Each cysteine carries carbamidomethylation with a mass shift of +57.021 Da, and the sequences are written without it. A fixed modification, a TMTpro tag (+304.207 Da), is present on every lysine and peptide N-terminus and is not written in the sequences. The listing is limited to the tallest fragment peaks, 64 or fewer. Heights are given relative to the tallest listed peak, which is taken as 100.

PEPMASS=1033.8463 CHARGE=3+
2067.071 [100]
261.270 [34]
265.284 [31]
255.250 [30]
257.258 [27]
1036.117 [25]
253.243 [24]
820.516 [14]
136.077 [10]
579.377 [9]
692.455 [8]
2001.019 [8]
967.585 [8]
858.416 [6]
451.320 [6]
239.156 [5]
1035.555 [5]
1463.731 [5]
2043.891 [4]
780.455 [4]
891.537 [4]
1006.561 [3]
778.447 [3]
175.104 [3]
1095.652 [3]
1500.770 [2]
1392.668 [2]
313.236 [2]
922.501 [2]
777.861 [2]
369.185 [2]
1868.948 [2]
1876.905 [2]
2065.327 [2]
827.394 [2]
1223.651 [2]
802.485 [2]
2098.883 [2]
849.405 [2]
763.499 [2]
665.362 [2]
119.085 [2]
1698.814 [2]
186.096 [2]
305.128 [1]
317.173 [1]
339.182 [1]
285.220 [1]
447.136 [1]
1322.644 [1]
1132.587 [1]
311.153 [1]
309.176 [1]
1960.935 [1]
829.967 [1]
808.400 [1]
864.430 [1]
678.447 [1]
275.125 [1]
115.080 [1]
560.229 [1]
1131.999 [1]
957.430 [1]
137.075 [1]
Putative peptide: LCSLLDSEDYNTCEGAFGALQK, probability 0.99
Modifications: only the fixed ones
Monoisotopic mass: 3098.5186 Da
Matched intensity: 18%
Backbone bonds with an ion: 11 of 21
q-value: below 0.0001
Precursor neutral mass: 3098.517 Da
Matched peaks:
2067.071 [100] unknown
261.270 [34] unknown
265.284 [31] unknown
255.250 [30] unknown
257.258 [27] unknown
1036.117 [25] unknown
253.243 [24] unknown
820.516 [14] y5
136.077 [10] immonium Y
579.377 [9] y2
692.455 [8] y3
2001.019 [8] unknown
967.585 [8] y6
858.416 [6] unknown
451.320 [6] y1
239.156 [5] unknown
1035.555 [5] unknown
1463.731 [5] unknown
2043.891 [4] b15-H2O
780.455 [4] unknown
891.537 [4] b5
1006.561 [3] b6
778.447 [3] b4
175.104 [3] unknown
1095.652 [3] y8
1500.770 [2] unknown
1392.668 [2] unknown
313.236 [2] unknown
922.501 [2] unknown
777.861 [2] unknown
369.185 [2] unknown
1868.948 [2] unknown
1876.905 [2] unknown
2065.327 [2] unknown
827.394 [2] unknown
1223.651 [2] unknown
802.485 [2] unknown
2098.883 [2] unknown
849.405 [2] unknown
763.499 [2] y4
665.362 [2] b3
119.085 [2] unknown
1698.814 [2] b12-NH3
186.096 [2] unknown
305.128 [1] unknown
317.173 [1] unknown
339.182 [1] unknown
285.220 [1] unknown
447.136 [1] unknown
1322.644 [1] unknown
1132.587 [1] unknown
311.153 [1] unknown
309.176 [1] unknown
1960.935 [1] unknown
829.967 [1] unknown
808.400 [1] unknown
864.430 [1] unknown
678.447 [1] unknown
275.125 [1] unknown
115.080 [1] unknown
560.229 [1] unknown
1131.999 [1] unknown
957.430 [1] unknown
137.075 [1] unknown

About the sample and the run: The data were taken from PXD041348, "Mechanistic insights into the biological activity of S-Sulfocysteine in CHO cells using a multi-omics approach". The sample originates from Cricetulus griseus. The sample was digested using trypsin. The instrument used was timsTOF Pro.